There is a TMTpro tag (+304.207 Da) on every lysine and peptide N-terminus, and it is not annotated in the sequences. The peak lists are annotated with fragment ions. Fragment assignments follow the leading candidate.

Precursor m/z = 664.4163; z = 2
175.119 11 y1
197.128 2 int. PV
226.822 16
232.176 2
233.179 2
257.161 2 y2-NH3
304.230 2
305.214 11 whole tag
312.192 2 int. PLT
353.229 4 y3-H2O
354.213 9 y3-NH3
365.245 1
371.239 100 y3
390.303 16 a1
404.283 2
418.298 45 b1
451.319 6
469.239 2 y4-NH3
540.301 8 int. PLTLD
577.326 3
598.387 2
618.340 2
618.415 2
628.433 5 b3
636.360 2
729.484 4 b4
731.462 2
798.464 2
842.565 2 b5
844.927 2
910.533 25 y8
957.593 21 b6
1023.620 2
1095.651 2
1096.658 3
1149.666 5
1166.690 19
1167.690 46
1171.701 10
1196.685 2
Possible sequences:
1) LPLTLDPVR (confidence 99%)
Mods: only the fixed ones
Formula: C55[13C]7H107N13[15N]2O16
Calculated monoisotopic mass: 1326.8196 Da
Mass error: -1.2 ppm
Bonds covered: 6 of 8
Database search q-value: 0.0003

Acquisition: Protease for the digest: trypsin. Which instrument? Orbitrap Fusion Lumos.